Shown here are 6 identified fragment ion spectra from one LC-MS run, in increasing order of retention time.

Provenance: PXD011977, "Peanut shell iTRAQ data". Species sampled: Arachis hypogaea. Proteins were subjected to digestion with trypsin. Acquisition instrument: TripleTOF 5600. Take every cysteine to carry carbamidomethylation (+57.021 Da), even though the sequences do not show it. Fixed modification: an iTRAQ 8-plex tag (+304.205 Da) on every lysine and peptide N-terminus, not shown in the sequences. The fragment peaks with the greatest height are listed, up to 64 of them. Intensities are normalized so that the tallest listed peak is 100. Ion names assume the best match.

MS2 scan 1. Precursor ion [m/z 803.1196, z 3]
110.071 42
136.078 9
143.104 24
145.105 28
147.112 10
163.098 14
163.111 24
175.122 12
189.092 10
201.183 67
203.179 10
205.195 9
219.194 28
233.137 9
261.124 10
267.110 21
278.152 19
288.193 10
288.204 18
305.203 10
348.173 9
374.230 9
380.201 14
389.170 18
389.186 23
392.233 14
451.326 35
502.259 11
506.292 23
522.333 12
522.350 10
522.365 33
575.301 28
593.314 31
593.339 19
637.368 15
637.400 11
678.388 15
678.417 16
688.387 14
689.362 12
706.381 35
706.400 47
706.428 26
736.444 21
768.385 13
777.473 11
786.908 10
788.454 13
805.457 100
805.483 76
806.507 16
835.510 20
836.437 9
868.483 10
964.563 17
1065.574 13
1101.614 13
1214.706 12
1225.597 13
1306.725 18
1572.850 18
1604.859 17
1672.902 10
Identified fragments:
110.071  imm. H
136.078  imm. Y
451.326  y1
506.292  b2
522.350  y2
575.301  b3-H2O
593.314  b3
637.368  y3
688.387  b4-H2O
689.362  b4-NH3
706.400  b4
736.444  y4
777.473  a5
786.908  b11^2
788.454  b5-NH3
805.483  b5
835.510  y5
836.437  b12^2
964.563  y6
1065.574  b7
1101.614  y7
1214.706  y8
1306.725  b9
1572.850  b11
Match: SNSLVPYQLHEVVDAK, probability 99%
Formula: C94[13C]14H175N27[15N]2O32; Error: +0.1 ppm; Intensity explained: 40%; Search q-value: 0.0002

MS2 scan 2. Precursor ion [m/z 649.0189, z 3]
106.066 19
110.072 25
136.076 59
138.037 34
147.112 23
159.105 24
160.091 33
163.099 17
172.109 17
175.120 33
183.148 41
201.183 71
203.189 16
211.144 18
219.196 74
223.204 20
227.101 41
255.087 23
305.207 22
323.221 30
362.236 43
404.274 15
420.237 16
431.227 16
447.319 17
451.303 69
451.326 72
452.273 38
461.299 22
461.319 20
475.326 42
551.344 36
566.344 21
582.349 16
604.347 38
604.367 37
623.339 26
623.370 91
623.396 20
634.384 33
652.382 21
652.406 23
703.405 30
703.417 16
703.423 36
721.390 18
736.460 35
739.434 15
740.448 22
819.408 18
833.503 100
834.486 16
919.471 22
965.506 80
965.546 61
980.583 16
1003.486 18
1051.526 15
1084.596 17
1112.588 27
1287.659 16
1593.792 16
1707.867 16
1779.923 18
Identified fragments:
451.326  y1
452.273  b1
551.344  b2
566.344  y2
623.370  y3
634.384  b3-H2O
652.406  b3
736.460  y4
739.434  b4
833.503  y5
965.506  b6
980.583  y6
1084.596  a7
1112.588  b7
Match: FVTSPEFPLGDK, probability 99%
Formula: C77[13C]14H141N19[15N]2O25; Error: -24.1 ppm; Intensity explained: 30%; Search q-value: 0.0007; Protein: Serine hydroxymethyltransferase (Ahy_B04g072808, A0A444ZP19)

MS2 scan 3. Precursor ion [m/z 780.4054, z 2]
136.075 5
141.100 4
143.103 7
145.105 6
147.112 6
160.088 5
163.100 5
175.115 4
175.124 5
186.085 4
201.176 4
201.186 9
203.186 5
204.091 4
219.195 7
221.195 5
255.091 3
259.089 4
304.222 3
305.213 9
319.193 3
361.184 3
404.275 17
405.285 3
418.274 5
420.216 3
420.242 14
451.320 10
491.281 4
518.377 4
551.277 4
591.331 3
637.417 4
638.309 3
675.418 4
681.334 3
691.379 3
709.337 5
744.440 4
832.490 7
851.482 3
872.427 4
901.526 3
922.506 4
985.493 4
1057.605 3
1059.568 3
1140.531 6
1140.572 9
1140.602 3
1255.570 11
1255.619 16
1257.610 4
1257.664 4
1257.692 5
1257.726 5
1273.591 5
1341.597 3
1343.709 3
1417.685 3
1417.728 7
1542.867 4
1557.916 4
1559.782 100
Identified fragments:
136.075  imm. Y
305.213  tag ion
420.242  b1
551.277  b2
638.309  b3
709.337  b4
872.427  b5
922.506  y8
985.493  b6
1140.572  y10
Match: DMSAYLASIER, probability 90%
Formula: C60[13C]7H110N17[15N]O22S; Error: -0.4 ppm; Intensity explained: 14%; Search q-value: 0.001

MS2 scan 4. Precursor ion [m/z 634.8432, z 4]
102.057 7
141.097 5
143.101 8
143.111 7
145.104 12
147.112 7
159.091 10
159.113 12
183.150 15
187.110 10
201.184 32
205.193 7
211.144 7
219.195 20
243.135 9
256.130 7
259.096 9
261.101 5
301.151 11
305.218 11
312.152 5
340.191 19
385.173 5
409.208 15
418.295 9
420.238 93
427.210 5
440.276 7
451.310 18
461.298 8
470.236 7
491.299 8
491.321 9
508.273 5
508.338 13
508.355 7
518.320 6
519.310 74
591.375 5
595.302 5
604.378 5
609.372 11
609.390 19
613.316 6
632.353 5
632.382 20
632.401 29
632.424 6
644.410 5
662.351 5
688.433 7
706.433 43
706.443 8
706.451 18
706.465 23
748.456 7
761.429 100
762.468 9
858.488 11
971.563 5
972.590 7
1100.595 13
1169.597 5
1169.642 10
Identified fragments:
183.150  internal PL-CO
211.144  internal PL
243.135  internal IE
256.130  internal PTG
301.151  internal SVN
420.238  b1
451.310  y1
491.321  a2
508.338  y2
519.310  b2
591.375  y3-H2O
609.390  y3
613.316  internal PLESVS
632.401  b3
688.433  y4-H2O
706.443  y4
761.429  b4
858.488  b5
971.563  b6
1100.595  b7
1169.642  b8-H2O
Match: DVIEPLESVSVNMIPTGK, probability 99%
Formula: C98[13C]14H190N26[15N]2O35S; Error: -25.3 ppm; Intensity explained: 52%; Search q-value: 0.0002; Protein: PsbP C-terminal domain-containing protein (Ahy_A04g017221, A0A445DAB3)

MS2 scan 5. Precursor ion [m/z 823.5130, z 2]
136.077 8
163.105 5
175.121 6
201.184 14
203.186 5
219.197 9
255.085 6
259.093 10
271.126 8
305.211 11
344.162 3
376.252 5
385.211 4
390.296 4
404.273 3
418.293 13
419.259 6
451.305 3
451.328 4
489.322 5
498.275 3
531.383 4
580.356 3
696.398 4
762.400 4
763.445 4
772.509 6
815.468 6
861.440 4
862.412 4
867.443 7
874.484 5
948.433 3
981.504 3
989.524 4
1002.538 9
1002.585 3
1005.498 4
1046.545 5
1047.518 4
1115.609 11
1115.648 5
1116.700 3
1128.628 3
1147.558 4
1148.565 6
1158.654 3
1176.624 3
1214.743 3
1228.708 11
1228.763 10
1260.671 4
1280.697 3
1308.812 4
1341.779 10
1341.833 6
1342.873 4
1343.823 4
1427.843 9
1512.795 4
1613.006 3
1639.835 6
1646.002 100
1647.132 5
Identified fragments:
175.121  y1
390.296  a1
418.293  b1
531.383  b2
772.509  b4
874.484  y8
1002.538  y9
1115.648  y10
1214.743  b8
1228.708  y11
1646.002  precursor
Match: ILLQLTEVSAVR, probability 90%
Formula: C67[13C]7H132N19[15N]O21; Error: +2.0 ppm; Intensity explained: 37%; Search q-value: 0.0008

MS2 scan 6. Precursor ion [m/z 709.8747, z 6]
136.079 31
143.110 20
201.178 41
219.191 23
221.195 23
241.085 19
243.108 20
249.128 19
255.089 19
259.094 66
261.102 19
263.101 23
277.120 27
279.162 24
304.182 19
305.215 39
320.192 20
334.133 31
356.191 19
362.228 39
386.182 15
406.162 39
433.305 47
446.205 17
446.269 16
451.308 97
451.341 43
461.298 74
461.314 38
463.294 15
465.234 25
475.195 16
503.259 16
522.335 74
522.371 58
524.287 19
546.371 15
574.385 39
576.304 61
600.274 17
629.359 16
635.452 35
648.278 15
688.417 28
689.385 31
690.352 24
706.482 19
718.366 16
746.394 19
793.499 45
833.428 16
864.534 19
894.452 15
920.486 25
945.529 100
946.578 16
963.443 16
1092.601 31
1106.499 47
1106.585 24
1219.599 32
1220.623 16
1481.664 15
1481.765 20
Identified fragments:
356.191  internal INQ
362.228  b1
433.305  a2
451.308  y1
461.298  b2
574.385  b3
688.417  b4
706.482  y4
793.499  y5
864.534  y6
945.529  b6
1092.601  b7
Match: GVINQEFEEVSIPPHLMIGSSEGLFDFIASALAK, probability 90%
Formula: C180[13C]14H305N45[15N]2O57S; Error: -11.7 ppm; Intensity explained: 29%; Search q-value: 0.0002